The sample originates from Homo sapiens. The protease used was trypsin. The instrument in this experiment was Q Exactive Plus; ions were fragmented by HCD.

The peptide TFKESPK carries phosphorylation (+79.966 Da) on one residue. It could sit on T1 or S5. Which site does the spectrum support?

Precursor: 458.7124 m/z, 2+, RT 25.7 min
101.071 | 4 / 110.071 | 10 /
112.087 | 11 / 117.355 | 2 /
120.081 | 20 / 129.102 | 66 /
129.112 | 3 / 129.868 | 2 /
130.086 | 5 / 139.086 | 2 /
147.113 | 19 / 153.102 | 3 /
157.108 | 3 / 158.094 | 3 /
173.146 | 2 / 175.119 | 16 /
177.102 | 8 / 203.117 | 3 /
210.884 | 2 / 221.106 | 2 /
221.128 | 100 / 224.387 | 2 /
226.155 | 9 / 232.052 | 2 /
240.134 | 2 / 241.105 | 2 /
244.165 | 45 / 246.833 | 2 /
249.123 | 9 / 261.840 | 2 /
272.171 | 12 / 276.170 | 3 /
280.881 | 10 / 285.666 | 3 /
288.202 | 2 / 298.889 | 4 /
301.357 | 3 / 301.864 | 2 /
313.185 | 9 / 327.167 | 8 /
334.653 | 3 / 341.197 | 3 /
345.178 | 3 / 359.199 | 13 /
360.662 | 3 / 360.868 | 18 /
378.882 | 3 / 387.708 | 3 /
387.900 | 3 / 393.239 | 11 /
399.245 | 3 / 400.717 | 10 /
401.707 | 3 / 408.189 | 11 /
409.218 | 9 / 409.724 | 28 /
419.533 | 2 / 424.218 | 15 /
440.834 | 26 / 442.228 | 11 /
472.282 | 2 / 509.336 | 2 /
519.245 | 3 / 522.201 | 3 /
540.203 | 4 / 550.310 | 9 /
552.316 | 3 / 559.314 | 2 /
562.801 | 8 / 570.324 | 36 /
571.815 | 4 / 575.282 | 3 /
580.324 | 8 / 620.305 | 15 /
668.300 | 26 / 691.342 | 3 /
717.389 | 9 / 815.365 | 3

The observation of b(2) at 249.123, y(6)^2 at 408.189 and y(5) at 668.300 is consistent with S5 and inconsistent with T1. The peptide is TFKES[Phospho]PK; the site is S5.

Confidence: 99%
Ion assignments:
147.113,y(1)
244.165,y(2)
540.203,y(4)
668.300,y(5)
334.653,y(5)^2
815.365,y(6)
408.189,y(6)^2
249.123,b(2)
129.102,y(1)-H2O
130.086,y(1)-NH3
226.155,y(2)-H2O
313.185,y(3)-H3PO4
442.228,y(4)-H3PO4
522.201,y(4)-H2O
570.324,y(5)-H3PO4
285.666,y(5)-H3PO4^2
717.389,y(6)-H3PO4
359.199,y(6)-H3PO4^2
575.282,b(5)-H3PO4
221.128,a(2)
409.724,precursor-H3PO4^2
276.170,int. FK
120.081,F immonium